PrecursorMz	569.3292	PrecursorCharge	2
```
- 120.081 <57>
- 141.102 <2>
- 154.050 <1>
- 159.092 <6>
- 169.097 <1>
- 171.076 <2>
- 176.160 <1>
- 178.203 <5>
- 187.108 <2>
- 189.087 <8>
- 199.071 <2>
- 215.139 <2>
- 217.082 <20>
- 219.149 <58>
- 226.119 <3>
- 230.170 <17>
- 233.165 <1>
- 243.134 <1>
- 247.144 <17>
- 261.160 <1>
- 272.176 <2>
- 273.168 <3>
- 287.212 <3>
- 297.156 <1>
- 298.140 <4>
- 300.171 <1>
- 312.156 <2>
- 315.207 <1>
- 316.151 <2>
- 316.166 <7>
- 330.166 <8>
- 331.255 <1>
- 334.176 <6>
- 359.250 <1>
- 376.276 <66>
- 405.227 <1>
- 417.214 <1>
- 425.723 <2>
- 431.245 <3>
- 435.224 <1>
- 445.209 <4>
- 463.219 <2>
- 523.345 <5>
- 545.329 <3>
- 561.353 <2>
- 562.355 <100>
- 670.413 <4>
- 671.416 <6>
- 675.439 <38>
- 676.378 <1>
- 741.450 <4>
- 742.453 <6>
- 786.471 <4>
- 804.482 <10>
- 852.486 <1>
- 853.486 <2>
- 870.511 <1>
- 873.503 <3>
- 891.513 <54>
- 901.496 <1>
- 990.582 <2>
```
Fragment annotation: y2 at 562.355 | y1 at 376.276 | a2 at 219.149 | imm(F) at 120.081 | y5 at 891.513 | y3 at 675.439 | internal-SE at 217.082 | b2 at 247.144 | whole tag at 230.170 | y4 at 804.482 | internal-SE-CO at 189.087 | internal-SEL at 330.166 | b3-H2O at 316.166 | imm(W) at 159.092 | b3 at 334.176 | internal-VSE-H2O at 298.140 | b4-H2O at 445.209 | y4-H2O at 786.471 | y2-NH3 at 545.329 | y5-H2O at 873.503 | b4 at 463.219 | internal-VS at 187.108 | internal-VSE at 316.151 | y6 at 990.582 | internal-SE-H2O at 199.071 | internal-SEL-H2O at 312.156 | internal-LW-CO at 272.176 | internal-EL-CO at 215.139 | internal-LW at 300.171 | internal-VS-H2O at 169.097 | internal-EL at 243.134 | y1-NH3 at 359.250 | a4 at 435.224
Proposed peptide: FVSELWK[TMT6plex]
ID confidence: 99%
Formula: C53[13C]4H85N10[15N]O13; Calculated mass: 1136.6433 Da; Error: +0.5 ppm; Bonds covered: 6 of 6; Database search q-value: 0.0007; Taxon: Mus musculus; Order not fixed by the main ion series: none

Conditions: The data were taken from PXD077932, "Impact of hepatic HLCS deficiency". The sample derives from Mus musculus. Conditions of this sample: run type: fraction series; material: liver; genotype: Hlcs floxed; time: 24 h fasted; tmt mix: eGFP-injected control and iCre-injected Hlcs liver knockout; fraction: 7. Peptides were produced with trypsin as the protease. Which instrument and fragmentation? Orbitrap Fusion Lumos and HCD.